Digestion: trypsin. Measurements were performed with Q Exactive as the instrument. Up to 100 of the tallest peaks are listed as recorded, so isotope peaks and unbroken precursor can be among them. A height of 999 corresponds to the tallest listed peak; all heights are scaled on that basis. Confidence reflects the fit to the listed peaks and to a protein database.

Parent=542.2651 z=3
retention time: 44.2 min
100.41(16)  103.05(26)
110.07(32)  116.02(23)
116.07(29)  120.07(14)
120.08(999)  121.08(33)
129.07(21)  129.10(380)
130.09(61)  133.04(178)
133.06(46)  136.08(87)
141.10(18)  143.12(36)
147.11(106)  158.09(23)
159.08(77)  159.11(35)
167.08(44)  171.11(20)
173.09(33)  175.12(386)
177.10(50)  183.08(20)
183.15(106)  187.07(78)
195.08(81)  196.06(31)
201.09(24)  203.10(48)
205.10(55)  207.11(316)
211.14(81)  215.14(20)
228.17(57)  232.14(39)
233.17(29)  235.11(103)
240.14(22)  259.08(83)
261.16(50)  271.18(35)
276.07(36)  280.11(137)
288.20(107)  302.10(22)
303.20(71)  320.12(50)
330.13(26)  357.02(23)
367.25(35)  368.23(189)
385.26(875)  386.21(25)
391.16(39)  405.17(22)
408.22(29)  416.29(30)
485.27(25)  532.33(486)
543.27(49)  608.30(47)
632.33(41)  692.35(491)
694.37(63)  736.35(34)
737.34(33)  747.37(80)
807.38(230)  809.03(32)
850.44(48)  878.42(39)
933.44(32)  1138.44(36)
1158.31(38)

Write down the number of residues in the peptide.
14 residues in total.

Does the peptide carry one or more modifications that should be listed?
Yes, the peptide has carbamidomethylation on C10.

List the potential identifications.
VKEAGFDADC[Carbamidomethyl]FPLR (confidence 98%)

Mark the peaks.
120.08 -> imm(F) | 385.26 -> y3 | 692.35 -> y5 | 532.33 -> y4 | 175.12 -> y1 | 807.38 -> y6 | 368.23 -> y3-NH3 | 133.04 -> imm(C(cam)) | 288.20 -> y2 | 211.14 -> b2-NH3 | 747.37 -> b7 | 187.07 -> internal DA | 159.08 -> internal DA-CO | 228.17 -> b2 | 205.10 -> internal GF | 320.12 -> internal GFD | 177.10 -> internal GF-CO | 632.33 -> b6 | 391.16 -> internal AGFD | 878.42 -> y7 | 276.07 -> internal DC[Carbamidomethyl] | 367.25 -> y3-H2O | 271.18 -> y2-NH3 | 173.09 -> internal EA-CO | 121.08 -> imm(F) M+1 | 933.44 -> b9 | 201.09 -> internal EA | 158.09 -> y1-NH3 | 302.10 -> internal DAD | 405.17 -> internal EAGF | 129.07 -> internal AG | 183.08 -> internal EA-H2O

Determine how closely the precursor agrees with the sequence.
Since the calculated m/z is 542.2645, the error works out to +1.2 ppm.

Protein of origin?
Lipoprotein (TPE_0843, S6A875, Treponema pedis), residues 101 to 114.

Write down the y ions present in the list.
y1, y2, y3, y4, y5, y6 and y7.